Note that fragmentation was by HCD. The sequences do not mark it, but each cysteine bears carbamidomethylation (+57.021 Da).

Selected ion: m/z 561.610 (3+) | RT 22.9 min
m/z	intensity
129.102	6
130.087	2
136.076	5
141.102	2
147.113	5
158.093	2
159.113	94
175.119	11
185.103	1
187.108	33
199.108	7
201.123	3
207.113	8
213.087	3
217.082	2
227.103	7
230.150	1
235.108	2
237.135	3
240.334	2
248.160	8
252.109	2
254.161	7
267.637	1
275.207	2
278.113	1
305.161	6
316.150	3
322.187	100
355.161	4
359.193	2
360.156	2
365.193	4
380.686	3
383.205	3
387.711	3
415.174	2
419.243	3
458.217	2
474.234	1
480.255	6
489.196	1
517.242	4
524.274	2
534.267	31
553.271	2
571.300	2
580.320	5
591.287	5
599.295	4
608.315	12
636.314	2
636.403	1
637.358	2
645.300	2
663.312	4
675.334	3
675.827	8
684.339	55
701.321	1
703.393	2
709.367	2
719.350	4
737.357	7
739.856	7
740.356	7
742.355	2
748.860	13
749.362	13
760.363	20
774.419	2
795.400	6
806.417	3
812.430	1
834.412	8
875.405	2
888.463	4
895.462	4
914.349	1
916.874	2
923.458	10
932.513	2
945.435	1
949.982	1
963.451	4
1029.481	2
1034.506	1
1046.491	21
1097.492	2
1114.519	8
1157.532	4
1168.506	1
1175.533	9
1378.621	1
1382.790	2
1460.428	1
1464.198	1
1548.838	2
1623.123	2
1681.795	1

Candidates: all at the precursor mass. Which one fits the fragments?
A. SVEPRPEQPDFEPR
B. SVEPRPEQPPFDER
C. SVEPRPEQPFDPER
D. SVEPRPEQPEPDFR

Answer: D (SVEPRPEQPEPDFR).

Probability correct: 0.99
Fragment ions: 175.119 -> y(1), 322.187 -> y(2), 534.267 -> y(4), 267.637 -> y(4)²⁺, 663.312 -> y(5), 760.363 -> y(6), 380.686 -> y(6)²⁺, 1114.519 -> y(9), 684.339 -> y(11)²⁺, 748.860 -> y(12)²⁺, 187.108 -> b(2), 316.150 -> b(3), 795.400 -> b(7), 923.458 -> b(8), 158.093 -> y(1)-NH3, 305.161 -> y(2)-NH3, 517.242 -> y(4)-NH3, 645.300 -> y(5)-H2O, 742.355 -> y(6)-H2O, 1097.492 -> y(9)-NH3, 675.334 -> y(11)-H2O²⁺, 675.827 -> y(11)-NH3²⁺, 739.856 -> y(12)-H2O²⁺, 159.113 -> a(2), 895.462 -> a(8), 199.108 -> internal EP-CO, 213.087 -> internal PD, 227.103 -> internal EP, 254.161 -> internal PR, 355.161 -> internal PEQ, 360.156 -> internal PDF, 365.193 -> internal EPR-H2O, 383.205 -> internal EPR, 480.255 -> internal EPRP, 489.196 -> internal EPDF, 608.315 -> internal PRPEQ, 740.356 -> y(12)-H2O²⁺ 13C, 749.362 -> y(12)²⁺ 13C